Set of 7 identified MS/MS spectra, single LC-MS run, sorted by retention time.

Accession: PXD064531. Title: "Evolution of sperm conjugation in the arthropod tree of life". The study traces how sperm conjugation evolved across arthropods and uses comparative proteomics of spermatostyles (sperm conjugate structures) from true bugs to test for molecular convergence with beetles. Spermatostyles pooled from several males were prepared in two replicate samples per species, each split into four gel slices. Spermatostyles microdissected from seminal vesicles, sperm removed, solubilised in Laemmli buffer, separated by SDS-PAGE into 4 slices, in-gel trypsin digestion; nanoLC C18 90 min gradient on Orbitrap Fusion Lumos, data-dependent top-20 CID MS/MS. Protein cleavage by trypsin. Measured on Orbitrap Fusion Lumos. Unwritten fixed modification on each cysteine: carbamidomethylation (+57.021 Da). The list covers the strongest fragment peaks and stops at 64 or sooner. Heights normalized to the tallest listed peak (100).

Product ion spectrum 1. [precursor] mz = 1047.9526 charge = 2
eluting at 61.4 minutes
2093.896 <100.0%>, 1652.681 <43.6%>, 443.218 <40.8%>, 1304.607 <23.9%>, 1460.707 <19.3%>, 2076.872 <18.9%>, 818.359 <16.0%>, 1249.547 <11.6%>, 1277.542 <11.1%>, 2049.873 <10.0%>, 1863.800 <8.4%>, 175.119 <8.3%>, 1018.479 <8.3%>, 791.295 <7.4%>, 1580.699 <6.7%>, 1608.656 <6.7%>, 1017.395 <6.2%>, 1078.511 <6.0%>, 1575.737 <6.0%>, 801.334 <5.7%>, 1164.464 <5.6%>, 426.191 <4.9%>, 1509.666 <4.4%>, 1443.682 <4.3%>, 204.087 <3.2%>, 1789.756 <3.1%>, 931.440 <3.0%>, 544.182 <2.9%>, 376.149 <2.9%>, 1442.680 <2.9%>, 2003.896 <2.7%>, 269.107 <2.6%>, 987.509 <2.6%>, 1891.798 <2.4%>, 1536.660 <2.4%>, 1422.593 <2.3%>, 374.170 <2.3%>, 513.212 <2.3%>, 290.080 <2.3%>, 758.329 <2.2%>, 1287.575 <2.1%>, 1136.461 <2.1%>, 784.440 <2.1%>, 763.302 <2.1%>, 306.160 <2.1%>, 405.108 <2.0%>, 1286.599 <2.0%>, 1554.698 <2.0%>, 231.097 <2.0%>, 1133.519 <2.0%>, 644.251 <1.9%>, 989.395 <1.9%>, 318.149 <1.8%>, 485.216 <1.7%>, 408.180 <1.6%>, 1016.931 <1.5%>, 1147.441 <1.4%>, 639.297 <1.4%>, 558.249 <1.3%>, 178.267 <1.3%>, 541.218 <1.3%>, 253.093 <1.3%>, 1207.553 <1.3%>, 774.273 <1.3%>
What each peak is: 175.119 -> y1, 306.160 -> y2, 443.218 -> y3, 558.249 -> y4, 818.359 -> y6, 931.440 -> y7, 1078.511 -> y8, 1207.553 -> y9, 1304.607 -> y10, 1460.707 -> y11, 1575.737 -> y12, 231.097 -> b2, 791.295 -> b6, 1017.395 -> b8, 1164.464 -> b9, 1277.542 -> b10, 1652.681 -> b13, 1789.756 -> b14, 426.191 -> y3-NH3, 541.218 -> y4-NH3, 801.334 -> y6-NH3, 1286.599 -> y10-H2O, 1287.575 -> y10-NH3, 1443.682 -> y11-NH3, 774.273 -> b6-NH3, 1147.441 -> b9-NH3, 763.302 -> a6, 989.395 -> a8, 1136.461 -> a9, 1249.547 -> a10, 253.093 -> int(DH), 269.107 -> int(HM), 290.080 -> int(EC), 374.170 -> int(PEF), 376.149 -> int(PYD), 405.108 -> int(CED), 513.212 -> int(PYDH), 644.251 -> int(PYDHM)
Call: TECEDRPEFIPYDHMR (very strong)

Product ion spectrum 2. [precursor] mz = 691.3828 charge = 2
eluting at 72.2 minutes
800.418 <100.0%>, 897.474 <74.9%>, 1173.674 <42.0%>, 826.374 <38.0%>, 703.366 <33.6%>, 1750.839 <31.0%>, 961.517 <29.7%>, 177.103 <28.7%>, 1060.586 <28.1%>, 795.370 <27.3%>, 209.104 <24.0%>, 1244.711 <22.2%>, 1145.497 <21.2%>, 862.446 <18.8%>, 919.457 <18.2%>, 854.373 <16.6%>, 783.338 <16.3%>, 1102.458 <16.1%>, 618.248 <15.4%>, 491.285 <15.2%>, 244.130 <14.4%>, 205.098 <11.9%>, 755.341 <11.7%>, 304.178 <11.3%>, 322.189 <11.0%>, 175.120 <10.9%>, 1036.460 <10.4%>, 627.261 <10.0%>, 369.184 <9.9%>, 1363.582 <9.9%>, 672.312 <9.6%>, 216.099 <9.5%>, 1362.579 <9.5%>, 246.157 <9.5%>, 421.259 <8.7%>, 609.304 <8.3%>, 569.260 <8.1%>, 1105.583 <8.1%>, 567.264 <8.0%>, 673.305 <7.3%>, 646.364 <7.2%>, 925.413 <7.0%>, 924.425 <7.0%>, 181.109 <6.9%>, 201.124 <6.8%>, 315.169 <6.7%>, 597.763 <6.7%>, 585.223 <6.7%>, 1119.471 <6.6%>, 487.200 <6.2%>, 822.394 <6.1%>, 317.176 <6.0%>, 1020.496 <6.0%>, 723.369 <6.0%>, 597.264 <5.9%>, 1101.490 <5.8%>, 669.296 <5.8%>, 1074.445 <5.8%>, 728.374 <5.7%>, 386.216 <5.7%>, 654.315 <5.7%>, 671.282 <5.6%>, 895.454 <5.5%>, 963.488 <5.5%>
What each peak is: 175.120 -> y1, 386.216 -> y3, 646.364 -> y5, 862.446 -> y7, 961.517 -> y8, 1060.586 -> y9, 1173.674 -> y10, 1244.711 -> y11, 209.104 -> b2, 322.189 -> b3, 421.259 -> b4, 181.109 -> a2
Call: HALVVSEFIPNR (very strong)

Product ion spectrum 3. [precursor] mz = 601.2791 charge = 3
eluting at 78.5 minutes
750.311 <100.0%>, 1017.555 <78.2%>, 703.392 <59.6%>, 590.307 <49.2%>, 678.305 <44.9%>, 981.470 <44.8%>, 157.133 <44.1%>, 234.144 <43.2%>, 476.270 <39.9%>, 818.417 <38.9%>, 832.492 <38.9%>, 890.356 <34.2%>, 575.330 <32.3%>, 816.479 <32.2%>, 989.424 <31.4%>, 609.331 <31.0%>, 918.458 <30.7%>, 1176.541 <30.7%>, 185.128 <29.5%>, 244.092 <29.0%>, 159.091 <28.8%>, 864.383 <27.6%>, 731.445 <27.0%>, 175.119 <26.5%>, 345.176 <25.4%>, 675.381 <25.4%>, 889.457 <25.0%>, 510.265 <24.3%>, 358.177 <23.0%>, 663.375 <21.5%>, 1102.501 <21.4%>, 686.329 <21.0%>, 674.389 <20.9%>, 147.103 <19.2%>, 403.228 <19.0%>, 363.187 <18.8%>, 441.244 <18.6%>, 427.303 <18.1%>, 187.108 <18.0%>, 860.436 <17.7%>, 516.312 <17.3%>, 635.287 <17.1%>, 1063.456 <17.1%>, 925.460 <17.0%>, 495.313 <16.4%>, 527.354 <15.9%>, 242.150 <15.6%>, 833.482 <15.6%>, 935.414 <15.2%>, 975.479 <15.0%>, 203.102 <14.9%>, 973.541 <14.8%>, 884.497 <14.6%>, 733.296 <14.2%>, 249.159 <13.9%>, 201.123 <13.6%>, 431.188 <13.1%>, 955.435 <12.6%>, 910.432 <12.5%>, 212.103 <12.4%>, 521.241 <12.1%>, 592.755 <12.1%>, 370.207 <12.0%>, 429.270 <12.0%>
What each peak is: 234.144 -> y2, 363.187 -> y3, 476.270 -> y4, 575.330 -> y5, 703.392 -> y6, 818.417 -> y7, 889.457 -> y8, 358.177 -> b3, 521.241 -> b4, 635.287 -> b5, 750.311 -> b6, 345.176 -> y3-H2O
Call: M[Oxidation]PLYNDYADQVLESK (strong)

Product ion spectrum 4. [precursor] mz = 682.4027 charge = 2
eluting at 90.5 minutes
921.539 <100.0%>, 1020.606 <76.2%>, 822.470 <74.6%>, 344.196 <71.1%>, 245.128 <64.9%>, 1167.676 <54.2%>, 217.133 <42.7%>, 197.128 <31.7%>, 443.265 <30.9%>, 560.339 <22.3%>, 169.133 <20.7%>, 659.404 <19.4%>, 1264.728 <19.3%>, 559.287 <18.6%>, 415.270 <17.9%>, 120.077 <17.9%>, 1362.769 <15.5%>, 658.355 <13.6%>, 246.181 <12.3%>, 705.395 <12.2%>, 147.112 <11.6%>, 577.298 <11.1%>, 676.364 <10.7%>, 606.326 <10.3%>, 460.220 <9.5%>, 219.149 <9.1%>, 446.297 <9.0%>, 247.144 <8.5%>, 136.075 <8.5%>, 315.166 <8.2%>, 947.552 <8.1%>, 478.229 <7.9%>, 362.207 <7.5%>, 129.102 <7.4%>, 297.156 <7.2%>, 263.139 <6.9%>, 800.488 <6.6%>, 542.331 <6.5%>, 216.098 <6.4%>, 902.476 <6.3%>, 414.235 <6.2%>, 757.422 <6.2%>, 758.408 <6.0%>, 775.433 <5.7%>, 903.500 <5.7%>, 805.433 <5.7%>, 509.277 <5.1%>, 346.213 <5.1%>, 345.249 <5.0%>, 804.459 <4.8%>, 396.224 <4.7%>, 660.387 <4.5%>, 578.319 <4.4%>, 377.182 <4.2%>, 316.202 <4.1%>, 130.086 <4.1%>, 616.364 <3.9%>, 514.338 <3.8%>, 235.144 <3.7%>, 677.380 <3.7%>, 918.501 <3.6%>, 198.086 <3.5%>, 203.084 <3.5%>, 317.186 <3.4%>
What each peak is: 147.112 -> y1, 246.181 -> y2, 345.249 -> y3, 446.297 -> y4, 560.339 -> y5, 659.404 -> y6, 822.470 -> y7, 921.539 -> y8, 1020.606 -> y9, 1167.676 -> y10, 1264.728 -> y11, 197.128 -> b2, 344.196 -> b3, 443.265 -> b4, 542.331 -> b5, 705.395 -> b6, 804.459 -> b7, 918.501 -> b8, 129.102 -> y1-H2O, 130.086 -> y1-NH3, 169.133 -> a2, 316.202 -> a3, 415.270 -> a4, 514.338 -> a5, 198.086 -> int(NT-H2O), 216.098 -> int(NT), 217.133 -> int(PF-CO), 219.149 -> int(FV-CO), 235.144 -> int(VY-CO), 245.128 -> int(PF), 247.144 -> int(FV), 263.139 -> int(VY), 297.156 -> int(VNT-H2O), 315.166 -> int(VNT), 346.213 -> int(FVV), 362.207 -> int(VVY), 377.182 -> int(YVN), 414.235 -> int(VNTV), 478.229 -> int(YVNT), 509.277 -> int(FVVY), 606.326 -> int(PFVVY), 136.075 -> Y immonium
Call: VPFVVYVNTVVK (very strong)

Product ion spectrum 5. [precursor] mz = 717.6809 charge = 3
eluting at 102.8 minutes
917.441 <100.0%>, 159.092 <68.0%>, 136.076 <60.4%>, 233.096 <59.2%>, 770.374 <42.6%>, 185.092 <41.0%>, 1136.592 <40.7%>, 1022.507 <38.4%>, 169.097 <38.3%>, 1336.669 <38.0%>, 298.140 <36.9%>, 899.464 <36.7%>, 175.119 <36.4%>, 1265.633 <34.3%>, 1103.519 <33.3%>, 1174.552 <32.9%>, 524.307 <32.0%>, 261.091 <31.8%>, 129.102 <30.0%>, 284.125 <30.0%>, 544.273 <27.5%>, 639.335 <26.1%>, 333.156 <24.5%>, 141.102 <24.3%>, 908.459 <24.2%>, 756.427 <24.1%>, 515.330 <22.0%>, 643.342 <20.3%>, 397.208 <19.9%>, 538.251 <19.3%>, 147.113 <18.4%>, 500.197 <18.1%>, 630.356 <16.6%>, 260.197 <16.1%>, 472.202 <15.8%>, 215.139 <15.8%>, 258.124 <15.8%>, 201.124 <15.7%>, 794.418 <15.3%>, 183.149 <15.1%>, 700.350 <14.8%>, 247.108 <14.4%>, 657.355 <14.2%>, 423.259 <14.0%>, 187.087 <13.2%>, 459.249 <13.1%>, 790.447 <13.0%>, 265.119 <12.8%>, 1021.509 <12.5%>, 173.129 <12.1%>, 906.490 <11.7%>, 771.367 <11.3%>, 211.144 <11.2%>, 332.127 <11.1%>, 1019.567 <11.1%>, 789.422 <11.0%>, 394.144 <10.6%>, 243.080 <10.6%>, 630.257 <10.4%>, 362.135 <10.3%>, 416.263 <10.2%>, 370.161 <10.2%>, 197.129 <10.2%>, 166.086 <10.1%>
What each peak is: 166.086 -> y1, 538.251 -> y4, 211.144 -> b2, 397.208 -> b4, 657.355 -> b6, 756.427 -> b7, 183.149 -> a2, 136.076 -> Y immonium
Call: LPADLFVYTASTNGYKDEF (strong)
Likely also present: EMAWFMDTYIK/2 at m/z 717.83, with 147.113 -> y1, 260.197 -> y2, 261.091 -> b2, 332.127 -> b3, 423.259 -> y3, 524.307 -> y4, 639.335 -> y5, 770.374 -> y6, 917.441 -> y7, 1103.519 -> y8, 1174.552 -> y9

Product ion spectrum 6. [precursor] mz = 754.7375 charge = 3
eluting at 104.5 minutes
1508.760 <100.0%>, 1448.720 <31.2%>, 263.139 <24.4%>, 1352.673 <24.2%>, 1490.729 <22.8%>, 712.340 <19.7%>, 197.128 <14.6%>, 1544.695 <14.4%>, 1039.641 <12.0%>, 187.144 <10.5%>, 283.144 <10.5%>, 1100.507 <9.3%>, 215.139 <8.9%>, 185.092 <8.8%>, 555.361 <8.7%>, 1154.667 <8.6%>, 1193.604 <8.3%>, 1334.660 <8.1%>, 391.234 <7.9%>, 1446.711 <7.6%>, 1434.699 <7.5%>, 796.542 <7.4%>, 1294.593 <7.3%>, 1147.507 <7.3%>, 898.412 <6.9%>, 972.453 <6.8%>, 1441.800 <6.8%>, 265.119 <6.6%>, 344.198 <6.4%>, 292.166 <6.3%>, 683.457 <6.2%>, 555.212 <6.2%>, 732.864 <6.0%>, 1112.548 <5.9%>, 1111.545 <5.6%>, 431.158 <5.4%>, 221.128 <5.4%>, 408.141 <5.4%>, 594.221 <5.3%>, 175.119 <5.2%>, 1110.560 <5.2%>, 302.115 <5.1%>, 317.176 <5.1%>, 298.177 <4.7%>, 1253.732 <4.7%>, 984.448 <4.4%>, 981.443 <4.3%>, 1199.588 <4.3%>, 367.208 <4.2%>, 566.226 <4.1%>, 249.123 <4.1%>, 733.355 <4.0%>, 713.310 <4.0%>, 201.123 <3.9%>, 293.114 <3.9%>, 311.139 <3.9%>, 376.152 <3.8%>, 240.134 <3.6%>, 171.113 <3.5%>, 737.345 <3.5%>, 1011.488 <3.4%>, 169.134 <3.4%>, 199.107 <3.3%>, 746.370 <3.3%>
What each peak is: 175.119 -> y1, 555.361 -> y5, 683.457 -> y6, 796.542 -> y7, 1039.641 -> y9, 1154.667 -> y10, 1253.732 -> y11, 1441.800 -> y13, 293.114 -> b2, 376.152 -> b3-H2O, 265.119 -> a2
Call: EYTAAITAGMVDGWLKPVIAR (strong)

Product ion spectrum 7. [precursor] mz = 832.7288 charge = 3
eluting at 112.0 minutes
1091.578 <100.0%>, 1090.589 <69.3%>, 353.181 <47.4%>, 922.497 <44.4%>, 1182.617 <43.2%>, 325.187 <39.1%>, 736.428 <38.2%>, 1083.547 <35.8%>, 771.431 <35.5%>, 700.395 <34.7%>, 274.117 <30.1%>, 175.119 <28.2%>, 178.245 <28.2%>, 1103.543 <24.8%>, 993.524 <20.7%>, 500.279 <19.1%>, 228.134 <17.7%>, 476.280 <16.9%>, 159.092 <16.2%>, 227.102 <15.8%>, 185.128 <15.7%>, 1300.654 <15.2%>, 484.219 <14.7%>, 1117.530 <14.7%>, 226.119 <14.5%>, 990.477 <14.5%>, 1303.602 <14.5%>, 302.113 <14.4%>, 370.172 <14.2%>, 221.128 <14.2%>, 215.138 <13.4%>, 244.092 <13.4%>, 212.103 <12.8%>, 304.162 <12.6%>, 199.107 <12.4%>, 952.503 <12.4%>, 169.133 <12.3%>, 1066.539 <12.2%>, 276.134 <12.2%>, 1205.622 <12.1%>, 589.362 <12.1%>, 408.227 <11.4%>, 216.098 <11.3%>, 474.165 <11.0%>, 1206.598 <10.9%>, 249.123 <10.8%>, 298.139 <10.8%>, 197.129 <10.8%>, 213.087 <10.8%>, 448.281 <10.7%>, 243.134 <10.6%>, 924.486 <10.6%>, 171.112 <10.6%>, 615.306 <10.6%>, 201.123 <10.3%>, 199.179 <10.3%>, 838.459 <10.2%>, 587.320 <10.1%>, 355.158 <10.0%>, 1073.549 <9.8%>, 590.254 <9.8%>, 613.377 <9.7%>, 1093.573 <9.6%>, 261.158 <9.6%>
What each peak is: 175.119 -> y1, 476.280 -> y4, 589.362 -> y5, 736.428 -> y6, 922.497 -> y8, 993.524 -> y9, 1090.589 -> y10, 1205.622 -> y11, 302.113 -> b2, 474.165 -> b4, 1073.549 -> y10-NH3, 274.117 -> a2, 226.119 -> int(PAG), 355.158 -> int(PAGE), 159.092 -> W immonium
Call: DWGDVDTFQNLDPAGEFIISTR (strong)